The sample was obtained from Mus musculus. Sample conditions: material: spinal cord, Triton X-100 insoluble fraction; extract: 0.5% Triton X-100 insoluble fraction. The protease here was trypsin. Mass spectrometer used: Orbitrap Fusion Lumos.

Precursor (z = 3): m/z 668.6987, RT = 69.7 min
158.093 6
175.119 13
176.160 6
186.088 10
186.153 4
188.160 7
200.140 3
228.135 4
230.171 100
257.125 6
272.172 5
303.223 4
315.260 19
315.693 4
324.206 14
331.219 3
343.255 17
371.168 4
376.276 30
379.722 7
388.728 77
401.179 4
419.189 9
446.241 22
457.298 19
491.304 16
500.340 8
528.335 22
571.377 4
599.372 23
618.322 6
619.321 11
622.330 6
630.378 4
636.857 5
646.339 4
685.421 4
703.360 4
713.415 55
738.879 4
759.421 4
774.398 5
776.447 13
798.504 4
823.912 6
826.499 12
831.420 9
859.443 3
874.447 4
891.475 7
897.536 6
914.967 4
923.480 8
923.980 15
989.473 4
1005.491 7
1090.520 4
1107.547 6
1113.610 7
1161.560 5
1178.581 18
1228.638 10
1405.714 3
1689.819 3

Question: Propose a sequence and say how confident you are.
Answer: [+229.1629]-INAANIATDDERDK[+229.1629] - 99%

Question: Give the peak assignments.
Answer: 230.171 (tag ion); 388.728 (y4^2); 713.415 (b5); 376.276 (y1); 599.372 (b4); 528.335 (b3); 446.241 (y5^2); 315.260 (a1); 457.298 (b2); 1178.581 (y8); 343.255 (b1); 491.304 (y2); 324.206 (y3^2); 776.447 (y4); 826.499 (b6); 1228.638 (b10); 186.088 (int. NA); 831.420 (y13^2); 500.340 (a3); 891.475 (y5); 1113.610 (b9); 379.722 (y4-18^2); 158.093 (int. NA-28); 897.536 (b7); 257.125 (int. NAA); 1107.547 (y7); 1161.560 (y8-17); 774.398 (y12^2); 759.421 (y4-17); 738.879 (y11^2); 371.168 (int. NAAN); 685.421 (a5); 1090.520 (y7-17); 646.339 (y9^2); 989.473 (y6-17); 571.377 (a4); 798.504 (a6); 228.135 (int. NI); 630.378 (y3-17); 315.693 (y3-17^2); 401.179 (int. DER); 703.360 (y10^2); 874.447 (y5-17); 1405.714 (y10); 200.140 (int. NI-28)

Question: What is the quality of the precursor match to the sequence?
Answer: Calculated m/z 668.6969 implies an error of +2.7 ppm.